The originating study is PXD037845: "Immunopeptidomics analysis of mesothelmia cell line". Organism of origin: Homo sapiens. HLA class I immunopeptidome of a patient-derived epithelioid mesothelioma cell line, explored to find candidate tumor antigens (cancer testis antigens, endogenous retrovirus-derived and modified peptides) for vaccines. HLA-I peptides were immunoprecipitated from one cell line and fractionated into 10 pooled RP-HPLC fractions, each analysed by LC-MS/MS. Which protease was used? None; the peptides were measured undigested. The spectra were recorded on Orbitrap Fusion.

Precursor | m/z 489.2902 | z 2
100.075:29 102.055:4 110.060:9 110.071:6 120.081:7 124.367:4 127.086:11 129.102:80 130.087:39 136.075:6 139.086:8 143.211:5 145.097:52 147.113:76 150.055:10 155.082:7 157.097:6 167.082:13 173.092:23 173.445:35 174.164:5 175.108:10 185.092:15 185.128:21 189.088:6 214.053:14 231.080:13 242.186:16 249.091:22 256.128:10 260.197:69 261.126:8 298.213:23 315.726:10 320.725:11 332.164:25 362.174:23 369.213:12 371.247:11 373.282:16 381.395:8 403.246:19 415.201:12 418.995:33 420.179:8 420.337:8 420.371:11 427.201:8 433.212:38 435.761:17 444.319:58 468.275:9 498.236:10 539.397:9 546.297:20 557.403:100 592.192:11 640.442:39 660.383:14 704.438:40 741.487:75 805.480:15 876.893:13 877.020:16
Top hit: ATTM(ox)IAILK, 99%
Modified residues: oxidation on M4
Precursor mass error: +3.2 ppm
Intensity explained: 63%
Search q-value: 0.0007
From protein: Dedicator of cytokinesis protein 11 (DOCK11, Q5JSL3)
Observed mass: 976.566 Da
Identified fragments:
y1 147.113
y2 260.197
y3 373.282
y4 444.319
y5 557.403
y6 704.438
y7 805.480
y7 2+ 403.246
b2 173.092
y1-H2O 129.102
y1-NH3 130.087
y2-H2O 242.186
y6-CH4SO 640.442
y7-CH4SO 741.487
y7-CH4SO 2+ 371.247
b2-H2O 155.082
b3-H2O 256.128
a2 145.097
int(IAI) 298.213
int(M(ox)IA) 332.164
int(TM(ox)I) 362.174
int(TM(ox)IA) 433.212